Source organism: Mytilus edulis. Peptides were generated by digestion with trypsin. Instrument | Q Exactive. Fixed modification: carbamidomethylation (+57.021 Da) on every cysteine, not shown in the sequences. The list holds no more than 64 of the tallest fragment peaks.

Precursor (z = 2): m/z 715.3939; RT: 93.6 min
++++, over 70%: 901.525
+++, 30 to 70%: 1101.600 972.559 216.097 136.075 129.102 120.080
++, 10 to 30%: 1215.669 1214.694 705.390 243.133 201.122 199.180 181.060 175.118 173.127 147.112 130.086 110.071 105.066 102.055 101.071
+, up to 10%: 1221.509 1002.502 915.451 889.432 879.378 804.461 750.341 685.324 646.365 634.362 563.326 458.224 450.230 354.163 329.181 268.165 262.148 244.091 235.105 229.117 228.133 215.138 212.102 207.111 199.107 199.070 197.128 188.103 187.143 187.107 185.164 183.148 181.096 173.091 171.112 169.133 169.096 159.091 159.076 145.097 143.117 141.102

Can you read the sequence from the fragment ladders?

The precursor at m/z 715.3939, charge 2+, has a neutral mass of 1428.773 Da.

The y-ion series, read from the C-terminus, with a start of 19.018 (water plus a proton):
y1 175.118: +156.100 = R
y 563.326: +388.208 = residues left unassigned
y 634.362: +71.036 = A
y 705.390: +71.028 = A
y 804.461: +99.071 = V
y 901.525: +97.064 = P
y 972.559: +71.034 = A
y 1101.600: +129.041 = E
y 1214.694: +113.094 = L/I
What remains between the final y ion and the whole peptide (MH+)? 215.09 = a gap that fits N + T, or Q + S (order open)

With a proton (1.007) as the starting point, the b ladder from the N-terminus reads:
b2 216.097: +215.090 = a gap that fits N + T, or Q + S (order open)
b3 329.181: +113.084 = L/I
b4 458.224: +129.043 = E

What the steps support is {215.090}LEAPVAA{388.208}R; they leave the rest open. Mass does not tell L from I, so L stands for either.

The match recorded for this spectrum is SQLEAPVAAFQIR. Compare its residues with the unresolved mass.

215.090 = SQ (calculated 215.091)
388.208 = FQI (calculated 388.211)
Total: 1428.773 Da calculated, 1428.773 Da from the precursor.

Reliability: 0.99
What each peak is:
y8 901.53
b2 216.10
immonium F 120.08
y9 972.56
y10 1101.60
y11 1214.69
y1 175.12
y6 705.39
immonium E 102.06
internal-LE 243.13
immonium Q 101.07
b3 329.18
internal-LE-CO 215.14
internal-PV-CO 169.13
b4 458.22
internal-VA 171.11
internal-PV 197.13
b2-NH3 199.07
internal-AP 169.10
internal-APV 268.17
internal-AP-CO 141.10
y7 804.46
y4 563.33
y5 634.36
a2 188.10
internal-VA-CO 143.12